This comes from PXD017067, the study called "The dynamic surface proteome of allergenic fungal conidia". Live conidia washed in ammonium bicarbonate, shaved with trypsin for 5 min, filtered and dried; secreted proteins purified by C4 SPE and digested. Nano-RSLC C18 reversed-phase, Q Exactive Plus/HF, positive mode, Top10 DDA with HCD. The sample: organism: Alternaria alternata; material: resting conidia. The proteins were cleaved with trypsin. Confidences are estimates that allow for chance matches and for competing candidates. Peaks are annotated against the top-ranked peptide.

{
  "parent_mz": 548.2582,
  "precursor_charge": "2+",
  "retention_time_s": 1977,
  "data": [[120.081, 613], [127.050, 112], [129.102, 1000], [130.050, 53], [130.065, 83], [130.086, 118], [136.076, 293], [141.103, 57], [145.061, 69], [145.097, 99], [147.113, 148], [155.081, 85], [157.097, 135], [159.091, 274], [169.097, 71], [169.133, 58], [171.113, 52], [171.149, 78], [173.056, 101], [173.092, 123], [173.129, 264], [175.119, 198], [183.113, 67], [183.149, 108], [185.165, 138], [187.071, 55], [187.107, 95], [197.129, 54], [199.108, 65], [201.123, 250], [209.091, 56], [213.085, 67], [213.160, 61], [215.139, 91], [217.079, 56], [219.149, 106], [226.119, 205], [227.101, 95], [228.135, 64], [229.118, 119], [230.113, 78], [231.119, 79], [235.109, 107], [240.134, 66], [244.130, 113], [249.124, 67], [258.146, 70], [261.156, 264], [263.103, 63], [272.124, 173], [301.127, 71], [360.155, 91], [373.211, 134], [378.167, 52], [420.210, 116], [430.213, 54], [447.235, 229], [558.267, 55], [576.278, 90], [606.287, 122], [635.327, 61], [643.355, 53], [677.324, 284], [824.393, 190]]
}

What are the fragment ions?
147.113 y1
420.210 y4
606.287 y5
677.324 y6
824.393 y7
157.097 b2
272.124 b3
130.086 y1-NH3
258.146 y2-H2O
129.102 a2
244.130 a3
120.081 imm. F
159.091 imm. W

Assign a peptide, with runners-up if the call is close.
GVDFAWGSEK
Est. probability: 0.99